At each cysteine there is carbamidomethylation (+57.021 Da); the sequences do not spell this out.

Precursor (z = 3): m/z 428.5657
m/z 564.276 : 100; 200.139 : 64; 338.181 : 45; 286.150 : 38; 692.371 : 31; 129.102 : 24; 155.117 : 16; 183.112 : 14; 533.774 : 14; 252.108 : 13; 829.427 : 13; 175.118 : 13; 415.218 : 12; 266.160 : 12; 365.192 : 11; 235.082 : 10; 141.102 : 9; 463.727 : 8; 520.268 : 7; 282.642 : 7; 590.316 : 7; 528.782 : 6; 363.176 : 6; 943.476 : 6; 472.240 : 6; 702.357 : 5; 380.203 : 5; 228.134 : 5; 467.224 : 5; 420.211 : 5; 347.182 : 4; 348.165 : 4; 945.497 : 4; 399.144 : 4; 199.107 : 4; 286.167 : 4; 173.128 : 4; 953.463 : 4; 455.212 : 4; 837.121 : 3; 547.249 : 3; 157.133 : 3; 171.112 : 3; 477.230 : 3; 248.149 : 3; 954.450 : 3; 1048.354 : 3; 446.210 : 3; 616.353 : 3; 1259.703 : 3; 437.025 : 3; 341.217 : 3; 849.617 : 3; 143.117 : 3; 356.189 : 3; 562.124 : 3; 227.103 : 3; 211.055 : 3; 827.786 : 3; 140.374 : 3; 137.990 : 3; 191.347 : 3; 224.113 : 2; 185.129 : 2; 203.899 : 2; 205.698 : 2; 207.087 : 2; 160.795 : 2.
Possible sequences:
  NIINHKPEYR: 0.99
Modified residues: none | Molecular formula: C57H90N18O16 | Calculated monoisotopic mass: 1282.6782 Da | Precursor mass error: -2.3 ppm | Explained intensity: 61% | Bonds covered: 8 of 9 | Source protein: Transcriptional regulator, Crp/Fnr family (Fjoh_4053, A5FCJ9) | Position in protein: 140-149
Annotation:
175.118 → y1+ +R
338.181 → y2+ +Y
467.224 → y3+ +E
564.276 → y4+ +P
282.642 → y4++
692.371 → y5+ +K
829.427 → y6+ +H
415.218 → y6++
943.476 → y7+ +N
472.240 → y7++
528.782 → y8++ +I
228.134 → b2+ +NI
341.217 → b3+ +I
547.249 → y4-NH3+
463.727 → y7-NH3++
520.268 → y8-NH3++
200.139 → a2+
199.107 → int PE-CO
224.113 → int NH-CO
227.103 → int PE
252.108 → int NH
266.160 → int HK
365.192 → int INH
380.203 → int NHK

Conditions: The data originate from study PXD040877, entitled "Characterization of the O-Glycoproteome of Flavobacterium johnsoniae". The sample originates from Flavobacterium johnsoniae UW101. For digestion, trypsin was used. Analysis was carried out on Orbitrap Fusion Lumos.